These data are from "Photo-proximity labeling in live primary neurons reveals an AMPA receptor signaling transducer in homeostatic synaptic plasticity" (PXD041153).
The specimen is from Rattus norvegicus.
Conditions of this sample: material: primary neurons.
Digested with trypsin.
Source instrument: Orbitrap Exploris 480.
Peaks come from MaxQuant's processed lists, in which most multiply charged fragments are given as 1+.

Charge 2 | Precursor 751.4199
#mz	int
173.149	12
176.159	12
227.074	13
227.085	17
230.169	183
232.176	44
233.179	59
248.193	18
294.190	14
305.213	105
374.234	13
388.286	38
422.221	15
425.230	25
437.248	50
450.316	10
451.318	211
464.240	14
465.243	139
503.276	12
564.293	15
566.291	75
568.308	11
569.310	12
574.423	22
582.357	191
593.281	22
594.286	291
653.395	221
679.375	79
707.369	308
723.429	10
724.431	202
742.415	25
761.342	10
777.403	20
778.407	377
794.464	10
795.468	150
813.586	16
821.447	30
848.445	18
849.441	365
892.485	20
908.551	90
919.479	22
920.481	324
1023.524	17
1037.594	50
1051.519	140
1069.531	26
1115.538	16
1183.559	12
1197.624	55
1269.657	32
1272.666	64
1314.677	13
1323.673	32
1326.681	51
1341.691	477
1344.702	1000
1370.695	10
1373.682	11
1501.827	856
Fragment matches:
y1 +K[TMTpro]	451.318
y2 +M	582.357
y3 +A	653.395
y4 +A	724.431
y5 +A	795.468
y6 +L	908.551
y7 +E	1037.594
b1 +[TMTpro]-C[Carbamidomethyl]	465.243
b2 +E	594.286
b3 +L	707.369
b4 +A	778.407
b5 +A	849.441
b6 +A	920.481
b7 +M	1051.519
a1	437.248
a2	566.291
a3	679.375
a5	821.447
a6	892.485
a7	1023.524
precursor-H2O 2+	742.415
precursor	1501.827
cleaved tag	305.213
First choice: [TMTpro]-C[Carbamidomethyl]ELAAAMK[TMTpro]
Estimated confidence: very high
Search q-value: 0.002 | Source protein: Lysozyme C (LYZ, P00698) | Position in protein: 24-31 | Protein's organism: Gallus gallus